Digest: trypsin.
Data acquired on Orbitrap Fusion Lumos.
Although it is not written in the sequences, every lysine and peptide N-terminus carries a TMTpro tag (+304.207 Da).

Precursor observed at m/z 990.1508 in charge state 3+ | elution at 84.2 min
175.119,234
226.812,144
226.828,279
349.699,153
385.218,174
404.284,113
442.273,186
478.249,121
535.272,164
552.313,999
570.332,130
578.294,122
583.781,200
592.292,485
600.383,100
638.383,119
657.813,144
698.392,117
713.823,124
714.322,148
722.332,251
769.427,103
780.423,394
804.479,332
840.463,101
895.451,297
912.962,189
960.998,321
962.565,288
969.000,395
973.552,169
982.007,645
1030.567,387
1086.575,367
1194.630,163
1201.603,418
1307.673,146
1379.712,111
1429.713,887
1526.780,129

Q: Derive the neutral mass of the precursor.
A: Result 2967.431 Da; calc: (m/z − 1.00728) × 3.

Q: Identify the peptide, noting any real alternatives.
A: HQQAADNNMEFANYGPFELLQAR
How sure: 99%

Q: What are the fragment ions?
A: y1 175.119, b3^2+ 349.699, b4^2+ 385.218, b1 442.273, b6^2+ 478.249, b7^2+ 535.272, b2 570.332, b8-NH3^2+ 583.781, b8^2+ 592.292, y5 600.383, b9^2+ 657.813, b3 698.392, b10-NH3^2+ 713.823, b10-NH3^2+ isotope 714.322, b10^2+ 722.332, b4 769.427, b5 840.463, y8 973.552, y9 1030.567, y11 1307.673

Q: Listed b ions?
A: b1, b2, b3, b4, b5, b6, b7, b8, b9 and b10.

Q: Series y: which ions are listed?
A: y1, y5, y8, y9 and y11.